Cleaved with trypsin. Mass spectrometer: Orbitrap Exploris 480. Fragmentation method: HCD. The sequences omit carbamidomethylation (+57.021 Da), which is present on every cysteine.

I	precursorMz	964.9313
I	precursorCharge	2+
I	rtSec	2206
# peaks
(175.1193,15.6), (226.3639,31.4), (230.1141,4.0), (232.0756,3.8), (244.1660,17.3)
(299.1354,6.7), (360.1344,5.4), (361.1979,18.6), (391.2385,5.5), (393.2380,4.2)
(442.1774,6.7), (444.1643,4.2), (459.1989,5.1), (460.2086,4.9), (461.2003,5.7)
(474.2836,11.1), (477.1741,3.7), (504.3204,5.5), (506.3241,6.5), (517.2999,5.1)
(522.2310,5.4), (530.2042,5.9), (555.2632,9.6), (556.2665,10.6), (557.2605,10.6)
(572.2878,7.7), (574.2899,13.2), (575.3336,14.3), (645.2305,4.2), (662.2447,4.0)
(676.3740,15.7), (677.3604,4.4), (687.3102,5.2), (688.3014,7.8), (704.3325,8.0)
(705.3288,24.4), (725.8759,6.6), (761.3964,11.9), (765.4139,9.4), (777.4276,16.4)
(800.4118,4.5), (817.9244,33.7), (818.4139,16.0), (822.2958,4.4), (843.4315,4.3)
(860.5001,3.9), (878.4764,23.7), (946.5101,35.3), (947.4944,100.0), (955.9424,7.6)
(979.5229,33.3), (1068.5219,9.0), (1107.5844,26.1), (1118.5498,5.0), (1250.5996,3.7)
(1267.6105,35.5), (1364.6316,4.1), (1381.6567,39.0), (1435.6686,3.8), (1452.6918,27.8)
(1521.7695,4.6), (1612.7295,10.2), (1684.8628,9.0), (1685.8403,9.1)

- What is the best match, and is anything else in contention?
  AGTSCANCQTTTTTLWR [0.99]

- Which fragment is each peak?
  175.12 -> y1, 230.11 -> b3, 232.08 -> int. CA, 299.14 -> b4-H2O, 361.20 -> y2, 474.28 -> y3, 477.17 -> b5, 530.20 -> b6-H2O, 575.33 -> y4, 645.23 -> b7-NH3, 676.37 -> y5, 777.43 -> y6, 822.30 -> b8, 878.48 -> y7, 955.94 -> parent-H2O^2+, 979.52 -> y8, 1107.58 -> y9, 1250.60 -> y10-NH3, 1267.61 -> y10, 1364.63 -> y11-NH3, 1381.66 -> y11, 1435.67 -> y12-NH3, 1452.69 -> y12, 1612.73 -> y13

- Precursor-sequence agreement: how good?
  The computed m/z is 964.9331; the error is therefore -1.9 ppm.

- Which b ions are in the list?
  b3, b5 and b8.

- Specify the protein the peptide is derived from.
  Trans-acting T-cell-specific transcription factor GATA-3 (GATA3, P23771), residues 313 to 329.